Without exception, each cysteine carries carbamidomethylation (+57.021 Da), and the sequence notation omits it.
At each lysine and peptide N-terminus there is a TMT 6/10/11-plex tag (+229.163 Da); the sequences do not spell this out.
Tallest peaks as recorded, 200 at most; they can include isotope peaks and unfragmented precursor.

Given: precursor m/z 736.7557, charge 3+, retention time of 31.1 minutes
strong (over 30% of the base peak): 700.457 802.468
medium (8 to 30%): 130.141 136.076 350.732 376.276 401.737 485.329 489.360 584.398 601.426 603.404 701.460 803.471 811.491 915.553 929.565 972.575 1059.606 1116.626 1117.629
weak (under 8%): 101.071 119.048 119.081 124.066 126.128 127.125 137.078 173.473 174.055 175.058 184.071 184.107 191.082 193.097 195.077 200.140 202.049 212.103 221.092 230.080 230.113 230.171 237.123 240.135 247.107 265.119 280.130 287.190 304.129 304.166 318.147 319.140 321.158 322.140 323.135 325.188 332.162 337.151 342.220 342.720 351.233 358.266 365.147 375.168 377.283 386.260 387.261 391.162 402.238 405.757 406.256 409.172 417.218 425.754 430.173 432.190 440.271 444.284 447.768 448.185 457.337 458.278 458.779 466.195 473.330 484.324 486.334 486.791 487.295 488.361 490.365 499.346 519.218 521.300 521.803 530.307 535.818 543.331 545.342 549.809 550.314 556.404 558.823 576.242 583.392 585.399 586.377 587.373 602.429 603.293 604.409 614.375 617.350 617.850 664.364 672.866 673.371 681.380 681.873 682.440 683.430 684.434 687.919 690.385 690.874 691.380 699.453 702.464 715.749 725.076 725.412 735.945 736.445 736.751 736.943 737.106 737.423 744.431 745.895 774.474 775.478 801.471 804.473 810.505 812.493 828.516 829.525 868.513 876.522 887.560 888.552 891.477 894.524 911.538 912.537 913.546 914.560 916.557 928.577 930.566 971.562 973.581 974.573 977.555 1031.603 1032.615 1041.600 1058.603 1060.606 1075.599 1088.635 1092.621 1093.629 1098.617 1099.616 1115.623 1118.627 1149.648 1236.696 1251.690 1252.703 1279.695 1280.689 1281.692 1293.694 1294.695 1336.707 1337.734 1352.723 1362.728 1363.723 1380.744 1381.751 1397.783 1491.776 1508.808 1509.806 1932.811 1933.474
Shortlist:
#1 GVVVW[+31.9898]IGSGYTQPNLK, probability 0.90
Calculated monoisotopic mass: 2207.2356 Da | Matched intensity: 78% | Taxon: Chlamydomonas reinhardtii
Ion assignments: [(700.457, "y4"), (802.468, "b5"), (701.460, "y4 13C"), (1116.626, "b9"), (376.276, "y1"), (915.553, "b6"), (136.076, "imm(Y)"), (584.398, "b4"), (803.471, "b5 13C"), (485.329, "b3"), (972.575, "b7"), (603.404, "y3"), (1059.606, "b8"), (929.565, "y6"), (130.141, "reporter ion"), (350.732, "y4^2"), (489.360, "y2"), (1117.629, "b9 13C"), (811.491, "y5-NH3"), (127.125, "reporter ion"), (916.557, "b6 13C"), (828.516, "y5"), (1279.695, "b10"), (230.171, "whole tag"), (386.260, "b2"), (212.103, "PN internal"), (1060.606, "b8 13C"), (973.581, "b7 13C"), (126.128, "reporter ion"), (1098.617, "b9-H2O"), (774.474, "a5"), (887.560, "a6"), (230.113, "TQ internal"), (1280.689, "b10 13C"), (1380.744, "b11"), (930.566, "y6 13C"), (683.430, "y4-NH3"), (1362.728, "b11-H2O"), (585.399, "b4 13C"), (1251.690, "a10"), (586.377, "y3-NH3"), (193.097, "GY-CO internal"), (812.493, "y5-NH3 13C"), (604.409, "y3 13C"), (351.233, "y4^2 13C"), (304.129, "GYT-H2O internal"), (342.220, "y4-NH3^2"), (486.334, "b3 13C"), (1149.648, "y8"), (322.140, "GYT internal"), (1293.694, "y10"), (829.525, "y5 13C"), (265.119, "YT internal"), (318.147, "VW[+31.9898] internal"), (490.365, "y2 13C"), (377.283, "y1 13C"), (1381.751, "b11 13C"), (1099.616, "b9-H2O 13C"), (912.537, "y6-NH3"), (1092.621, "y7"), (702.464, "y4 13C2"), (457.337, "a3"), (1252.703, "a10 13C"), (358.266, "a2"), (804.473, "b5 13C2"), (775.478, "a5 13C"), (247.107, "YT-H2O internal"), (1041.600, "b8-H2O"), (1509.806, "b12 13C"), (1508.808, "b12"), (556.404, "a4"), (184.107, "PN-CO internal"), (1294.695, "y10 13C"), (137.078, "imm(Y) 13C"), (736.751, "p^3"), (221.092, "GY internal"), (684.434, "y4-NH3 13C"), (1363.723, "b11-H2O 13C"), (1088.635, "a9"), (1118.627, "b9 13C2"), (332.162, "W[+31.9898]I internal"), (237.123, "YT-CO internal"), (325.188, "PNL internal"), (342.720, "y4-NH3^2 13C"), (387.261, "b2 13C"), (409.172, "SGYT internal"), (365.147, "GSGY internal"), (304.166, "W[+31.9898]I-CO internal"), (1075.599, "y7-NH3"), (1093.629, "y7 13C"), (101.071, "imm(Q)"), (913.546, "y6-NH3 13C"), (1491.776, "b12-NH3"), (1281.692, "b10 13C2"), (287.190, "b1")]

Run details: The sample under study is from Chlamydomonas reinhardtii. Recorded for this sample: material: extracellular vesicles from culture medium. The protease used was trypsin. These are HCD spectra acquired on Orbitrap Fusion.